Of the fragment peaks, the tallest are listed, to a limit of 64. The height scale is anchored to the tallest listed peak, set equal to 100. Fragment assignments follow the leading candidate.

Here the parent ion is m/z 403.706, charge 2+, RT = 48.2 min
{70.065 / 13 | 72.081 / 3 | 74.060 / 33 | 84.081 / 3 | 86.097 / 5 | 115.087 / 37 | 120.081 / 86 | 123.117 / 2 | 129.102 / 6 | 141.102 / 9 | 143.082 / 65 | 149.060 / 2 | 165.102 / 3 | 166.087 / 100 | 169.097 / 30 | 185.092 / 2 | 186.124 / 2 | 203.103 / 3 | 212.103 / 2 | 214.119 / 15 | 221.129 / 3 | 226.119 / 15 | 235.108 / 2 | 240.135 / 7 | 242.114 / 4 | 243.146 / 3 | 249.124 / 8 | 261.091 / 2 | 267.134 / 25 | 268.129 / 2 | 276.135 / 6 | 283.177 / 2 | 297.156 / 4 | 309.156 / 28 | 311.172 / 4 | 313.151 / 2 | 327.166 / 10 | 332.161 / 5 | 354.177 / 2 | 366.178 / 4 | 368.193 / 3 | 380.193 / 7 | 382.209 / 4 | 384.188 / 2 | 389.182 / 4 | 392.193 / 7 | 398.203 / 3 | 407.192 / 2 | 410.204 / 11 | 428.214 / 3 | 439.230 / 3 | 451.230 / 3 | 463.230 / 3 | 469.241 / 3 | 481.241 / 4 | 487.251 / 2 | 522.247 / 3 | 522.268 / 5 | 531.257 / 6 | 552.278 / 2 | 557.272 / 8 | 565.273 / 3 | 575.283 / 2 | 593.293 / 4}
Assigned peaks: [(166.09, "y1 +F"), (267.13, "y2 +T"), (593.29, "y6"), (143.08, "b2 +AA"), (214.12, "b3 +A"), (311.17, "b4 +P"), (382.21, "b5 +A"), (439.23, "b6 +G"), (249.12, "y2-18"), (407.19, "y4-18"), (575.28, "y6-18"), (522.27, "b7-18"), (115.09, "a2"), (186.12, "a3"), (283.18, "a4"), (141.10, "AP-28 internal"), (169.10, "AP internal"), (185.09, "TT-18 internal"), (203.10, "TT internal"), (226.12, "PAG internal"), (240.14, "AAP internal"), (297.16, "APAG internal"), (327.17, "PAGT internal"), (428.21, "PAGTT internal"), (70.07, "immonium P"), (74.06, "immonium T"), (120.08, "immonium F")]
Candidate peptides:
1. AAAPAGTTF - 99%
Calculated mass: 805.3970 Da
Share of listed intensity explained: 75%
Bond coverage: 7 of 8
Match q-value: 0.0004
Organism: Homo sapiens
Neutral mass: 805.397 Da

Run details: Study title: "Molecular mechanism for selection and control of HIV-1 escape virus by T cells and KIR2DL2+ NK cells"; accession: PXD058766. Species in the dataset: Homo sapiens and Human immunodeficiency virus 1. The study examines how HLA-C*12:02-restricted CD8+ T cells select an HIV-1 Pol escape mutant (PolV472A) and how KIR2DL2+ NK cells recognise cells infected with it. HLA class I immunopeptidomes were profiled from CD4.221-C*12:02 cells infected with wild-type NL4-3 or the PolV472A mutant virus, each sample split into odd and even HPLC fraction pools. Sample details: strain: CD4.221-C*12:02; material: B lymphoblastoid cells; treatment: HIV-1 NL4-3 PolV472A infection; genotype: virus Pol V472A mutant; time: 3 days post infection; extract: HLA class I peptides (W6/32 immunoprecipitation); fraction: even fraction pool. The workflow contained no protease digestion step. Note that the instrument was Q Exactive HF.